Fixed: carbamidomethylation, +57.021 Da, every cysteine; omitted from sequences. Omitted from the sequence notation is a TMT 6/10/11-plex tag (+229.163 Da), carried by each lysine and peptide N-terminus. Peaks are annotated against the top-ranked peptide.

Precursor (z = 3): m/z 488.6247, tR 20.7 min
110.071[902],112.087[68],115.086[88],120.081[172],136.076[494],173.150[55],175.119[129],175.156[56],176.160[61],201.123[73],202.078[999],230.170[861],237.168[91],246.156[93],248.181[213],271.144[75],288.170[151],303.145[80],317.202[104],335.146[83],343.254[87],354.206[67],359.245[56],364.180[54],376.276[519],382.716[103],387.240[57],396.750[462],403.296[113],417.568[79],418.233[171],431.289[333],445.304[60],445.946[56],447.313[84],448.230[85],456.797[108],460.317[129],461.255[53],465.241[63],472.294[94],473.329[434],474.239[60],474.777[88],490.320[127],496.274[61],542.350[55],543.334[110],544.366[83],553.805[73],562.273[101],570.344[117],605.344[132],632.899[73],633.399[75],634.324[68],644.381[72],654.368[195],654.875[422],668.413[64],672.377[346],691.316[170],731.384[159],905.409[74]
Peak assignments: 376.276 y1, 473.329 y2, 237.168 y2++, 396.750 y4++, 343.254 b1, 472.294 b2, 543.334 b3, 672.377 b4, 496.274 b6++, 654.368 b4-H2O, 644.381 a4, 112.087 immonium R-NH3, 136.076 immonium Y, 230.170 cleaved tag
Candidate: IEAEYRPK
Assignment confidence: confident
Chemical formula: C61[13C]8H112N14[15N]2O18
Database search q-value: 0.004
From protein: Long-chain fatty acid--CoA ligase (EU348_10520, A0A411DMK1)
Position in protein: 82-89

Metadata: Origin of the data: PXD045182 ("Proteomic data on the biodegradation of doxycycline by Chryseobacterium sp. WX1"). The sample under study is from Chryseobacterium sp. P567. The sample: strain: WX1; material: cells; time: 24 h; medium: doxycycline degradation medium. Proteolytic enzyme: trypsin. Tandem mass spectra were obtained on Orbitrap Exploris 480 by means of HCD fragmentation.